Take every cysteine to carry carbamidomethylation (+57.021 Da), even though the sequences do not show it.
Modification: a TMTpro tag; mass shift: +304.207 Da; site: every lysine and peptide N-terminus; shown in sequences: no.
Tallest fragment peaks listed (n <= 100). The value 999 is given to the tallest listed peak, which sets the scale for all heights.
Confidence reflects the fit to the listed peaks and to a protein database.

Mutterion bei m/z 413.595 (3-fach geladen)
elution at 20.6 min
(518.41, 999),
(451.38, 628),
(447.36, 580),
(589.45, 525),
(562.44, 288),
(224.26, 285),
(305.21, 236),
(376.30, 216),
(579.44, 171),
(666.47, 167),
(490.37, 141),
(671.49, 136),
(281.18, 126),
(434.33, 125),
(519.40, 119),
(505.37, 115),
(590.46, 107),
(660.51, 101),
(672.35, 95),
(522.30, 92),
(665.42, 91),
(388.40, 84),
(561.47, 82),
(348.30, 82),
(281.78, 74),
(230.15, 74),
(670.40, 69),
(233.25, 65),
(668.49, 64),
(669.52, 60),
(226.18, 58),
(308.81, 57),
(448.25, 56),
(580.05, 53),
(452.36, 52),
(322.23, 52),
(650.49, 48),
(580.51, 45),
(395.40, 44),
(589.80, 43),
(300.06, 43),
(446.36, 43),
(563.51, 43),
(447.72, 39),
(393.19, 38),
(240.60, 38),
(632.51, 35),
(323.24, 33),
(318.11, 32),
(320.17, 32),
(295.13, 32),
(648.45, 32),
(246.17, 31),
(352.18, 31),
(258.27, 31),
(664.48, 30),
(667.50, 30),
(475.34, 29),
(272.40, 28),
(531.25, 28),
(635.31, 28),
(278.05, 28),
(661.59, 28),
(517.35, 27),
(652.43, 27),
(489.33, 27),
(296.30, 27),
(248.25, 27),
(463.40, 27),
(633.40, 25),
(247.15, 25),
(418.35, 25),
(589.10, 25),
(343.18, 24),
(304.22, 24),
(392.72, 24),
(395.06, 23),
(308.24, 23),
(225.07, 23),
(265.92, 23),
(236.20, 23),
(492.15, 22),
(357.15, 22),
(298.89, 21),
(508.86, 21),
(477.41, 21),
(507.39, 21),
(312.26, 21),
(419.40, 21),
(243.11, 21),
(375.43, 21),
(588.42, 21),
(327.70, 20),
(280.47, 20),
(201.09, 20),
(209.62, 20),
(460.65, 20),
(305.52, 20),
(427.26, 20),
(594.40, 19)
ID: AAAAAQK
Conf.: 99%
Chemical formula: C42[13C]14H97N11[15N]4O15 | Theoretical neutral mass: 1237.7640 Da | Intensity explained: 52% | Precursor neutral mass: 1237.763 Da | Residues the ladder does not order: none
Peak labels:
| m/z | ion |
|---|---|
| 348.30 | a1 |
| 376.30 | b1 |
| 434.33 | y1-NH3 |
| 447.36 | b2 |
| 451.38 | y1 |
| 452.36 | y1 M+1 |
| 490.37 | a3 |
| 518.41 | b3 |
| 519.40 | b3 M+1 |
| 561.47 | y2-H2O |
| 562.44 | y2-NH3 |
| 563.51 | y2-NH3 M+1 |
| 579.44 | y2 |
| 589.45 | b4 |
| 650.49 | y3 |
| 660.51 | b5 |
| 661.59 | b5 M+1 |

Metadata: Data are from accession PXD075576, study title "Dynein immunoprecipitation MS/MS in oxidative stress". Sample source (organism): Homo sapiens. Digestion of the proteins employed trypsin. For these measurements the instrument was Orbitrap Eclipse and fragmentation was done by HCD. Fragment m/z values are accurate only to about 0.5.